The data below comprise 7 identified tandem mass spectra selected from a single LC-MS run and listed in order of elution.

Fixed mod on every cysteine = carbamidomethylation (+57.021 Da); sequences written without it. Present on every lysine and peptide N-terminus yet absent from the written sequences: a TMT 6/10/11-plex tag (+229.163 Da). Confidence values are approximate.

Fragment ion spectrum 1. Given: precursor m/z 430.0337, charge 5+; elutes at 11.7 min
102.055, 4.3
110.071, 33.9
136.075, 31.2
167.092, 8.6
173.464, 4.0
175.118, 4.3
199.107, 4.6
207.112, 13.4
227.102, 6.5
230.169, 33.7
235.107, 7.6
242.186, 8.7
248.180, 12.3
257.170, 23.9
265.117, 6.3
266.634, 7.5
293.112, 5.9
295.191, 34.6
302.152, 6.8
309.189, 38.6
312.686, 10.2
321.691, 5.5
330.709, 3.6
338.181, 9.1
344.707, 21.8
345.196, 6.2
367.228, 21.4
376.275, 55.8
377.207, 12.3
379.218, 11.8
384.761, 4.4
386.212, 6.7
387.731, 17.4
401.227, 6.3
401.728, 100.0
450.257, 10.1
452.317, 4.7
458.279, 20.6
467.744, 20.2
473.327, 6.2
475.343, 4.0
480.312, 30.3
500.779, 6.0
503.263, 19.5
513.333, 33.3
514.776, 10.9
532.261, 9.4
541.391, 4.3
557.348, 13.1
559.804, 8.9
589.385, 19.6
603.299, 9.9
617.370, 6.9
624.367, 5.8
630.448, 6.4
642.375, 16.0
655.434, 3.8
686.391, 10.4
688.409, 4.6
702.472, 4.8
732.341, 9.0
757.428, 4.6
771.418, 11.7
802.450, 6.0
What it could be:
- HIHANPELAYEEHK (prob. 0.99)
Mods: only the fixed ones; Error: -2.4 ppm; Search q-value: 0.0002; Organism: Chaetomium thermophilum; Neutral mass: 2145.132 Da
Marked peaks:
102.055, 4.3 immonium E
110.071, 33.9 immonium H
136.075, 31.2 immonium Y
167.092, 8.6 ?
173.464, 4.0 ?
175.118, 4.3 ?
199.107, 4.6 internal PE-CO
207.112, 13.4 internal AY-CO
227.102, 6.5 internal PE
230.169, 33.7 whole tag
235.107, 7.6 internal AY
242.186, 8.7 ?
248.180, 12.3 ?
257.170, 23.9 y2++
265.117, 6.3 internal YE-CO
266.634, 7.5 ?
293.112, 5.9 internal YE
295.191, 34.6 ?
302.152, 6.8 ?
309.189, 38.6 b3++
312.686, 10.2 y3-H2O++
321.691, 5.5 y3++
330.709, 3.6 ?
338.181, 9.1 ?
344.707, 21.8 b4++
345.196, 6.2 ?
367.228, 21.4 b1
376.275, 55.8 y1
377.207, 12.3 y4-H2O++
379.218, 11.8 ?
384.761, 4.4 ?
386.212, 6.7 y4++
387.731, 17.4 ?
401.227, 6.3 ?
401.728, 100.0 b5++
450.257, 10.1 b6++
452.317, 4.7 a2
458.279, 20.6 ?
467.744, 20.2 y5++
473.327, 6.2 ?
475.343, 4.0 ?
480.312, 30.3 b2
500.779, 6.0 ?
503.263, 19.5 y6++
513.333, 33.3 y2
514.776, 10.9 b7++
532.261, 9.4 ?
541.391, 4.3 ?
557.348, 13.1 ?
559.804, 8.9 y7++
589.385, 19.6 ?
603.299, 9.9 ?
617.370, 6.9 b3
624.367, 5.8 y3-H2O
630.448, 6.4 ?
642.375, 16.0 y3
655.434, 3.8 ?
686.391, 10.4 ?
688.409, 4.6 b4
702.472, 4.8 ?
732.341, 9.0 ?
757.428, 4.6 ?
771.418, 11.7 y4
802.450, 6.0 b5

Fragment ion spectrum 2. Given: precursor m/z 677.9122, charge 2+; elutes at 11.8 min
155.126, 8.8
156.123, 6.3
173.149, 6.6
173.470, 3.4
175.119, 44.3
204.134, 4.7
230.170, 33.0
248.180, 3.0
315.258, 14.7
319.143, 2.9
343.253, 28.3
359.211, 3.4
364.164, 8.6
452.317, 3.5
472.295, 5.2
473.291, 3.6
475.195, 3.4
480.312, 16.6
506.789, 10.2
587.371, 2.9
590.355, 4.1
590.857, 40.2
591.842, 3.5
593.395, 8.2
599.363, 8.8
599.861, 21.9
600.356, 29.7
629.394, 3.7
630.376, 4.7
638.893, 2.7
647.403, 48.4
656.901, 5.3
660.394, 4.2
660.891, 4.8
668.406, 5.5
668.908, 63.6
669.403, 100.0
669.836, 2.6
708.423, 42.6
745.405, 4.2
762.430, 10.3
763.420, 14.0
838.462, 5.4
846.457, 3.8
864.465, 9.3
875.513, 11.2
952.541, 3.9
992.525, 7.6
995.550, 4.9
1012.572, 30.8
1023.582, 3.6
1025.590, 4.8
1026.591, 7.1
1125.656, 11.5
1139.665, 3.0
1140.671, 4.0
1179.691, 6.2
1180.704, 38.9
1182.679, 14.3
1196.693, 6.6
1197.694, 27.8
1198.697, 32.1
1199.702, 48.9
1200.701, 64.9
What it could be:
- LHLDKDR (prob. 0.98)
Mods: only the fixed ones; Error: -2.6 ppm; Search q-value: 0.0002; Organism: Chaetomium thermophilum; Neutral mass: 1353.810 Da
Marked peaks:
155.126, 8.8 ?
156.123, 6.3 ?
173.149, 6.6 ?
173.470, 3.4 ?
175.119, 44.3 y1
204.134, 4.7 ?
230.170, 33.0 whole tag
248.180, 3.0 ?
315.258, 14.7 a1
319.143, 2.9 ?
343.253, 28.3 b1
359.211, 3.4 ?
364.164, 8.6 ?
452.317, 3.5 a2
472.295, 5.2 ?
473.291, 3.6 internal DK
475.195, 3.4 ?
480.312, 16.6 b2
506.789, 10.2 y6++
587.371, 2.9 ?
590.355, 4.1 ?
590.857, 40.2 b6++
591.842, 3.5 ?
593.395, 8.2 b3
599.363, 8.8 ?
599.861, 21.9 ?
600.356, 29.7 ?
629.394, 3.7 y3-H2O
630.376, 4.7 y3-NH3
638.893, 2.7 ?
647.403, 48.4 y3
656.901, 5.3 ?
660.394, 4.2 ?
660.891, 4.8 ?
668.406, 5.5 ?
668.908, 63.6 precursor-H2O++
669.403, 100.0 precursor-NH3++
669.836, 2.6 ?
708.423, 42.6 b4
745.405, 4.2 y4-NH3
762.430, 10.3 y4
763.420, 14.0 ?
838.462, 5.4 ?
846.457, 3.8 ?
864.465, 9.3 ?
875.513, 11.2 y5
952.541, 3.9 ?
992.525, 7.6 ?
995.550, 4.9 y6-NH3
1012.572, 30.8 y6
1023.582, 3.6 ?
1025.590, 4.8 ?
1026.591, 7.1 ?
1125.656, 11.5 ?
1139.665, 3.0 ?
1140.671, 4.0 ?
1179.691, 6.2 ?
1180.704, 38.9 b6
1182.679, 14.3 ?
1196.693, 6.6 ?
1197.694, 27.8 ?
1198.697, 32.1 ?
1199.702, 48.9 ?
1200.701, 64.9 ?

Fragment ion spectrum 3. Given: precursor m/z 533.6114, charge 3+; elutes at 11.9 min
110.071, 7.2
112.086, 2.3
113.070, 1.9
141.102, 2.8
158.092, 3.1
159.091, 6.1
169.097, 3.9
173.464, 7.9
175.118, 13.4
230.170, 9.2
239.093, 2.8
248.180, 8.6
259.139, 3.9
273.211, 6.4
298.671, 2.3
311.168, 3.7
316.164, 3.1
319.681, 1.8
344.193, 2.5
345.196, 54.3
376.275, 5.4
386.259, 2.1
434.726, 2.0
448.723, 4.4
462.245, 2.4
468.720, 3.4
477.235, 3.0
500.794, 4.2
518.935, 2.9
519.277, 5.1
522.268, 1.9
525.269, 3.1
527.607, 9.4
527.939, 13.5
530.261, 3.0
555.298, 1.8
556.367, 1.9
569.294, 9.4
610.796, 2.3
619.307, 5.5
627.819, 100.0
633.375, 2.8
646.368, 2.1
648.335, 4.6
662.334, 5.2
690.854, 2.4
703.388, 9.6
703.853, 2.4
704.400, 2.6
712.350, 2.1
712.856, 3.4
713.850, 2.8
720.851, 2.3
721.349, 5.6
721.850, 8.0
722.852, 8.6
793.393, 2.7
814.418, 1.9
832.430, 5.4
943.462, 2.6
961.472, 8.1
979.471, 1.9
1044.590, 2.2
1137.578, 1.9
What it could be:
- DHREEGLAWTR (prob. 0.99)
Mods: only the fixed ones; Error: -2.5 ppm; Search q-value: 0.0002; Organism: Chaetomium thermophilum; Neutral mass: 1597.812 Da
Marked peaks:
110.071, 7.2 immonium H
112.086, 2.3 immonium R-NH3
113.070, 1.9 ?
141.102, 2.8 ?
158.092, 3.1 y1-NH3
159.091, 6.1 immonium W
169.097, 3.9 ?
173.464, 7.9 ?
175.118, 13.4 y1
230.170, 9.2 whole tag
239.093, 2.8 ?
248.180, 8.6 ?
259.139, 3.9 y2-NH3
273.211, 6.4 ?
298.671, 2.3 ?
311.168, 3.7 b3-NH3++
316.164, 3.1 ?
319.681, 1.8 b3++
344.193, 2.5 ?
345.196, 54.3 b1
376.275, 5.4 ?
386.259, 2.1 ?
434.726, 2.0 ?
448.723, 4.4 b5++
462.245, 2.4 y3
468.720, 3.4 b6-NH3++
477.235, 3.0 b6++
500.794, 4.2 ?
518.935, 2.9 ?
519.277, 5.1 ?
522.268, 1.9 ?
525.269, 3.1 ?
527.607, 9.4 precursor-H2O+++
527.939, 13.5 precursor-NH3+++
530.261, 3.0 ?
555.298, 1.8 ?
556.367, 1.9 ?
569.294, 9.4 b8++
610.796, 2.3 ?
619.307, 5.5 y10-NH3++
627.819, 100.0 y10++
633.375, 2.8 ?
646.368, 2.1 y5
648.335, 4.6 ?
662.334, 5.2 b9++
690.854, 2.4 ?
703.388, 9.6 y6
703.853, 2.4 b10-H2O++
704.400, 2.6 ?
712.350, 2.1 ?
712.856, 3.4 b10++
713.850, 2.8 ?
720.851, 2.3 ?
721.349, 5.6 ?
721.850, 8.0 ?
722.852, 8.6 ?
793.393, 2.7 ?
814.418, 1.9 y7-H2O
832.430, 5.4 y7
943.462, 2.6 y8-H2O
961.472, 8.1 y8
979.471, 1.9 ?
1044.590, 2.2 ?
1137.578, 1.9 b8

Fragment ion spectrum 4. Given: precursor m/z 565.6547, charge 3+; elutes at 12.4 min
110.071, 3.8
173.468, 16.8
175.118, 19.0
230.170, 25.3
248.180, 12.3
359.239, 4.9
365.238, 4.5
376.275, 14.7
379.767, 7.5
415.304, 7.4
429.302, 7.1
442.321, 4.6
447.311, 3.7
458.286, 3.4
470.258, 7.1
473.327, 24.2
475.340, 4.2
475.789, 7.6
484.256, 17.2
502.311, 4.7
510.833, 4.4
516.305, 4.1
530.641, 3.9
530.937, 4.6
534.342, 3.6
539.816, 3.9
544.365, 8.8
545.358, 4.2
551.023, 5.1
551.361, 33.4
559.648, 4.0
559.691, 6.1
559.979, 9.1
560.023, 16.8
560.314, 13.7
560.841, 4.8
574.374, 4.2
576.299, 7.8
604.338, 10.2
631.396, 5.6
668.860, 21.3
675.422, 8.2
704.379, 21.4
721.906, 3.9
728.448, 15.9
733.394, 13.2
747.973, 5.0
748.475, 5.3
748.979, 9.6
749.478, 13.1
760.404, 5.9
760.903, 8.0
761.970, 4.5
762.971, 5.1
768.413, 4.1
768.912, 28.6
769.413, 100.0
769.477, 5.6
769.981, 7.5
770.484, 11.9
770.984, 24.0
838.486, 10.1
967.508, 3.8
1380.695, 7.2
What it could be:
- YKAEQEEALR (prob. 0.99)
Mods: only the fixed ones; Error: +1.1 ppm; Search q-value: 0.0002; Organism: Chaetomium thermophilum; Neutral mass: 1693.942 Da
Marked peaks:
110.071, 3.8 ?
173.468, 16.8 ?
175.118, 19.0 y1
230.170, 25.3 whole tag
248.180, 12.3 ?
359.239, 4.9 y3
365.238, 4.5 a1
376.275, 14.7 ?
379.767, 7.5 ?
415.304, 7.4 ?
429.302, 7.1 ?
442.321, 4.6 ?
447.311, 3.7 ?
458.286, 3.4 ?
470.258, 7.1 ?
473.327, 24.2 ?
475.340, 4.2 ?
475.789, 7.6 b4++
484.256, 17.2 ?
502.311, 4.7 ?
510.833, 4.4 ?
516.305, 4.1 ?
530.641, 3.9 ?
530.937, 4.6 ?
534.342, 3.6 ?
539.816, 3.9 b5++
544.365, 8.8 ?
545.358, 4.2 ?
551.023, 5.1 ?
551.361, 33.4 ?
559.648, 4.0 precursor-H2O+++
559.691, 6.1 ?
559.979, 9.1 precursor-NH3+++
560.023, 16.8 ?
560.314, 13.7 precursor-NH3+++ isotope
560.841, 4.8 ?
574.374, 4.2 ?
576.299, 7.8 ?
604.338, 10.2 b6++
631.396, 5.6 ?
668.860, 21.3 b7++
675.422, 8.2 ?
704.379, 21.4 b8++
721.906, 3.9 ?
728.448, 15.9 ?
733.394, 13.2 ?
747.973, 5.0 ?
748.475, 5.3 ?
748.979, 9.6 ?
749.478, 13.1 ?
760.404, 5.9 ?
760.903, 8.0 ?
761.970, 4.5 ?
762.971, 5.1 ?
768.413, 4.1 ?
768.912, 28.6 ?
769.413, 100.0 ?
769.477, 5.6 ?
769.981, 7.5 ?
770.484, 11.9 ?
770.984, 24.0 ?
838.486, 10.1 ?
967.508, 3.8 ?
1380.695, 7.2 ?

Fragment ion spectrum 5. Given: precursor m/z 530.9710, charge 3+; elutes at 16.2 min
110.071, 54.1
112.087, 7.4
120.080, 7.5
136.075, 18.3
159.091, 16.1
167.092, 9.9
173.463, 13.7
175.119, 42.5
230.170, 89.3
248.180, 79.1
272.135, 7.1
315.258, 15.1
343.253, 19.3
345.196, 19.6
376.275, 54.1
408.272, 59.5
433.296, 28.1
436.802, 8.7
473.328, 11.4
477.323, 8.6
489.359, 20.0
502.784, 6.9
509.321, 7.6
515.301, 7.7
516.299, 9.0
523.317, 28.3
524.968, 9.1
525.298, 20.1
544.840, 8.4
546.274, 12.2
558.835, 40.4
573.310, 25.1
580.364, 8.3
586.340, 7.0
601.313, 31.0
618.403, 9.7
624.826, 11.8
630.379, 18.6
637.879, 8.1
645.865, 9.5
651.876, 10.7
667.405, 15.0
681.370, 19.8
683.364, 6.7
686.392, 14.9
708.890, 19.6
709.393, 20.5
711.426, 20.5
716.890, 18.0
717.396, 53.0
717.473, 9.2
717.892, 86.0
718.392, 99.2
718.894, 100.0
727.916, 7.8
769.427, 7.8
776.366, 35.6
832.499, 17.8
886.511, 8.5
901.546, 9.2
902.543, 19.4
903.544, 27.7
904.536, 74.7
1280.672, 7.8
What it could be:
- LKDTEAWNR (prob. 0.99)
Mods: only the fixed ones; Error: -1.2 ppm; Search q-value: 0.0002; Organism: Chaetomium thermophilum; Neutral mass: 1589.891 Da
Marked peaks:
110.071, 54.1 ?
112.087, 7.4 immonium R-NH3
120.080, 7.5 ?
136.075, 18.3 ?
159.091, 16.1 immonium W
167.092, 9.9 ?
173.463, 13.7 ?
175.119, 42.5 y1
230.170, 89.3 whole tag
248.180, 79.1 ?
272.135, 7.1 y2-NH3
315.258, 15.1 a1
343.253, 19.3 b1
345.196, 19.6 ?
376.275, 54.1 ?
408.272, 59.5 b3++
433.296, 28.1 ?
436.802, 8.7 ?
473.328, 11.4 ?
477.323, 8.6 ?
489.359, 20.0 ?
502.784, 6.9 ?
509.321, 7.6 ?
515.301, 7.7 ?
516.299, 9.0 ?
523.317, 28.3 b5++
524.968, 9.1 precursor-H2O+++
525.298, 20.1 precursor-NH3+++
544.840, 8.4 ?
546.274, 12.2 y4
558.835, 40.4 b6++
573.310, 25.1 ?
580.364, 8.3 ?
586.340, 7.0 ?
601.313, 31.0 ?
618.403, 9.7 ?
624.826, 11.8 y8++
630.379, 18.6 ?
637.879, 8.1 ?
645.865, 9.5 ?
651.876, 10.7 b7++
667.405, 15.0 ?
681.370, 19.8 ?
683.364, 6.7 ?
686.392, 14.9 ?
708.890, 19.6 b8++
709.393, 20.5 b8++ isotope
711.426, 20.5 ?
716.890, 18.0 ?
717.396, 53.0 ?
717.473, 9.2 ?
717.892, 86.0 ?
718.392, 99.2 ?
718.894, 100.0 ?
727.916, 7.8 ?
769.427, 7.8 ?
776.366, 35.6 y6
832.499, 17.8 ?
886.511, 8.5 ?
901.546, 9.2 ?
902.543, 19.4 ?
903.544, 27.7 ?
904.536, 74.7 ?
1280.672, 7.8 ?

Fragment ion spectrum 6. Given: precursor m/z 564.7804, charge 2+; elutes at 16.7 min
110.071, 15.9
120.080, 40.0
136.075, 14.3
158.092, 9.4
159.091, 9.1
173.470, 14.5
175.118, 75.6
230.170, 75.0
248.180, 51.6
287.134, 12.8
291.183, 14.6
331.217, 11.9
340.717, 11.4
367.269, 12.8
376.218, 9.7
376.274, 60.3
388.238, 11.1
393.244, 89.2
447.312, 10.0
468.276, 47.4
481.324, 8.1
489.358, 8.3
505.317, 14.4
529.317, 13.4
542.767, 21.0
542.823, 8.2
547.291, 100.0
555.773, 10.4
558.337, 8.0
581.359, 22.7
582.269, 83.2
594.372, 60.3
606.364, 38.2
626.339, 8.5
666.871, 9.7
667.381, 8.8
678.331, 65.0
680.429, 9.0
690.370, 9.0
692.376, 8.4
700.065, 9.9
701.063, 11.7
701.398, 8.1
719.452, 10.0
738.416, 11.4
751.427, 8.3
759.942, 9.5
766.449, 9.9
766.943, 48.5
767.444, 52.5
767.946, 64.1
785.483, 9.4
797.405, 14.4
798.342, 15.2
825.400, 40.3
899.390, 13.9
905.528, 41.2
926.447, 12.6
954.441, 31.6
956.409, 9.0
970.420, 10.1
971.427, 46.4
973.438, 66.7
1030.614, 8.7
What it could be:
- TTDMFER (prob. 0.95)
Mods: only the fixed ones; Error: -1.9 ppm; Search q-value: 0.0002; Organism: Chaetomium thermophilum; Neutral mass: 1127.546 Da
Marked peaks:
110.071, 15.9 ?
120.080, 40.0 immonium F
136.075, 14.3 ?
158.092, 9.4 y1-NH3
159.091, 9.1 ?
173.470, 14.5 ?
175.118, 75.6 y1
230.170, 75.0 whole tag
248.180, 51.6 ?
287.134, 12.8 y2-NH3
291.183, 14.6 ?
331.217, 11.9 b1
340.717, 11.4 ?
367.269, 12.8 ?
376.218, 9.7 ?
376.274, 60.3 ?
388.238, 11.1 ?
393.244, 89.2 ?
447.312, 10.0 ?
468.276, 47.4 ?
481.324, 8.1 ?
489.358, 8.3 ?
505.317, 14.4 ?
529.317, 13.4 ?
542.767, 21.0 ?
542.823, 8.2 ?
547.291, 100.0 b3
555.773, 10.4 precursor-H2O++
558.337, 8.0 ?
581.359, 22.7 ?
582.269, 83.2 y4
594.372, 60.3 ?
606.364, 38.2 ?
626.339, 8.5 ?
666.871, 9.7 ?
667.381, 8.8 ?
678.331, 65.0 b4
680.429, 9.0 ?
690.370, 9.0 ?
692.376, 8.4 ?
700.065, 9.9 ?
701.063, 11.7 ?
701.398, 8.1 ?
719.452, 10.0 ?
738.416, 11.4 ?
751.427, 8.3 ?
759.942, 9.5 ?
766.449, 9.9 ?
766.943, 48.5 ?
767.444, 52.5 ?
767.946, 64.1 ?
785.483, 9.4 ?
797.405, 14.4 a5
798.342, 15.2 y6
825.400, 40.3 b5
899.390, 13.9 ?
905.528, 41.2 ?
926.447, 12.6 a6
954.441, 31.6 b6
956.409, 9.0 ?
970.420, 10.1 ?
971.427, 46.4 ?
973.438, 66.7 ?
1030.614, 8.7 ?

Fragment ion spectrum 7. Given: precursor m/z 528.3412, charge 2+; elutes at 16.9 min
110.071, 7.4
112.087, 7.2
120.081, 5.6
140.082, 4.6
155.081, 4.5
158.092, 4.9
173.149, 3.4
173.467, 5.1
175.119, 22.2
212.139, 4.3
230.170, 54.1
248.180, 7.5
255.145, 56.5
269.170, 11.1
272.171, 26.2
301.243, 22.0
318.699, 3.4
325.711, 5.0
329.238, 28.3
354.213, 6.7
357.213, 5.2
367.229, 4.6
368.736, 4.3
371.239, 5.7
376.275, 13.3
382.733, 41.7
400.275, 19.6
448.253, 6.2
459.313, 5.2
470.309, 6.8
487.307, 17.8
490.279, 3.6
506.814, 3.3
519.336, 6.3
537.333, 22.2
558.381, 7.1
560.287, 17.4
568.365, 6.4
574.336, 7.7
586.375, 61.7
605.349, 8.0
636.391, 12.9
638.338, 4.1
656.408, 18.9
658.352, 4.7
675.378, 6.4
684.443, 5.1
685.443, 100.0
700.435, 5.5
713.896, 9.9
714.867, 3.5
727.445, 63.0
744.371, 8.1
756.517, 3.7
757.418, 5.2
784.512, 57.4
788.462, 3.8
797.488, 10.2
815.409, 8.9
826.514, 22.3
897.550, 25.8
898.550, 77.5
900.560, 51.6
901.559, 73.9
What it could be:
- VASVVVPR (prob. 0.99)
Mods: only the fixed ones; Error: -2.2 ppm; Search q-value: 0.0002; Organism: Chaetomium thermophilum; Neutral mass: 1054.668 Da
Marked peaks:
110.071, 7.4 ?
112.087, 7.2 immonium R-NH3
120.081, 5.6 ?
140.082, 4.6 ?
155.081, 4.5 ?
158.092, 4.9 y1-NH3
173.149, 3.4 ?
173.467, 5.1 ?
175.119, 22.2 y1
212.139, 4.3 ?
230.170, 54.1 whole tag
248.180, 7.5 ?
255.145, 56.5 y2-NH3
269.170, 11.1 ?
272.171, 26.2 y2
301.243, 22.0 a1
318.699, 3.4 ?
325.711, 5.0 ?
329.238, 28.3 b1
354.213, 6.7 y3-NH3
357.213, 5.2 internal ASVV
367.229, 4.6 ?
368.736, 4.3 ?
371.239, 5.7 y3
376.275, 13.3 ?
382.733, 41.7 ?
400.275, 19.6 b2
448.253, 6.2 ?
459.313, 5.2 a3
470.309, 6.8 y4
487.307, 17.8 b3
490.279, 3.6 ?
506.814, 3.3 ?
519.336, 6.3 precursor-H2O++
537.333, 22.2 ?
558.381, 7.1 a4
560.287, 17.4 ?
568.365, 6.4 b4-H2O
574.336, 7.7 ?
586.375, 61.7 b4
605.349, 8.0 ?
636.391, 12.9 ?
638.338, 4.1 ?
656.408, 18.9 y6
658.352, 4.7 ?
675.378, 6.4 ?
684.443, 5.1 ?
685.443, 100.0 b5
700.435, 5.5 ?
713.896, 9.9 ?
714.867, 3.5 ?
727.445, 63.0 y7
744.371, 8.1 ?
756.517, 3.7 a6
757.418, 5.2 ?
784.512, 57.4 b6
788.462, 3.8 ?
797.488, 10.2 ?
815.409, 8.9 ?
826.514, 22.3 ?
897.550, 25.8 ?
898.550, 77.5 ?
900.560, 51.6 ?
901.559, 73.9 ?

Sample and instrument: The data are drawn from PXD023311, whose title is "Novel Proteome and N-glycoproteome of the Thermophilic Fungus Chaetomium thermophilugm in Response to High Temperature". The sample was sourced from Thermochaetoides thermophila. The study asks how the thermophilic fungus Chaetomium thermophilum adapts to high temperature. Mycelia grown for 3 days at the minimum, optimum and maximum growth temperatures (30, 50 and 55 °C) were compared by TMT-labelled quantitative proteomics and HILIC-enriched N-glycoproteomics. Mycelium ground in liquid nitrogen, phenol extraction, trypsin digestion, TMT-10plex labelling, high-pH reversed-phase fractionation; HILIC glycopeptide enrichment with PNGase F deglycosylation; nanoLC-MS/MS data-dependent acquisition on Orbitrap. Conditions of this sample: strain: CGMCC 3.17990; material: mycelium; medium: CCM medium; time: 3 days growth; temperature: 30, 50 and 55 °C mixed in one TMT set; fraction: 9. Digestion protease: trypsin. The instrument in this experiment was Q Exactive Plus; ions were fragmented by HCD.